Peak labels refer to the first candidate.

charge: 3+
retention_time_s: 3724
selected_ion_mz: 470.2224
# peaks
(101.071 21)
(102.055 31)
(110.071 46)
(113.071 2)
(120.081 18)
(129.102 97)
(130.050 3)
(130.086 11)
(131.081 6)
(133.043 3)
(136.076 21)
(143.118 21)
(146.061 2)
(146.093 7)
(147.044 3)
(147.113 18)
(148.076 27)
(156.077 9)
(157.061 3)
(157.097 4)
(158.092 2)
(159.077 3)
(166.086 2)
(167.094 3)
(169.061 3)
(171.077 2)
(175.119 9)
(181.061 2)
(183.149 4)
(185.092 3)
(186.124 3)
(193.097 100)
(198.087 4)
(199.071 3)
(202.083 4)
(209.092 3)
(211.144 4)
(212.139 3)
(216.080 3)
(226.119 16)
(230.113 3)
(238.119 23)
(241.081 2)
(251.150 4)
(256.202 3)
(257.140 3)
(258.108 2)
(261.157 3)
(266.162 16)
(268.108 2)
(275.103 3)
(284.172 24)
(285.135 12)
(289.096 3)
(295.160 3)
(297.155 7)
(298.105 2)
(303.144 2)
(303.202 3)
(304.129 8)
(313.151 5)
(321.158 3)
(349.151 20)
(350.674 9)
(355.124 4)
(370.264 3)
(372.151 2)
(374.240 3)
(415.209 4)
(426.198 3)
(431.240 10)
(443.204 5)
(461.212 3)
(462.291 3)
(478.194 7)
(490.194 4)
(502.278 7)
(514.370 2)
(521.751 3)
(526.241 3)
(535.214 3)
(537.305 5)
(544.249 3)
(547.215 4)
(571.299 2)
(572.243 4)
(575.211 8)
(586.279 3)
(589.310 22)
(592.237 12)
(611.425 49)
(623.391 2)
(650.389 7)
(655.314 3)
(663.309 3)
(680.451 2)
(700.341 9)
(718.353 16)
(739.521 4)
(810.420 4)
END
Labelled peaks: 101.07 (Q immonium) | 102.06 (E immonium) | 110.07 (H immonium) | 120.08 (F immonium) | 129.10 (y1-H2O) | 130.09 (y1-NH3) | 131.08 (int(SA-CO)) | 136.08 (Y immonium) | 147.11 (y1) | 157.10 (int(GV)) | 159.08 (int(SA)) | 193.10 (a1) | 230.11 (int(QE-CO)) | 257.14 (int(FH-CO)) | 258.11 (int(QE)) | 266.16 (y2-H2O) | 284.17 (y2) | 285.14 (int(FH)) | 295.16 (y5 2+) | 321.16 (a2) | 349.15 (b2) | 350.67 (y6-H2O 2+) | 372.15 (int(QEGG)) | 431.24 (y3) | 443.20 (int(SAFH)) | 478.19 (b3) | 502.28 (y4) | 521.75 (y10-H2O 2+) | 535.21 (b4) | 571.30 (y5-H2O) | 575.21 (b5-NH3) | 589.31 (y5) | 592.24 (b5) | 700.34 (y6-H2O) | 718.35 (y6)
Sequence: (cam)-YQEGGVESAFHK
Confidence in the match: likely, 75%
Alternatives: something unlisted (unlikely, 25%)

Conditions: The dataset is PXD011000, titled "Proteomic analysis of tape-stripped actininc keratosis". Species sampled: Homo sapiens. Digested with trypsin. Recorded with HCD fragmentation (instrument: Q Exactive).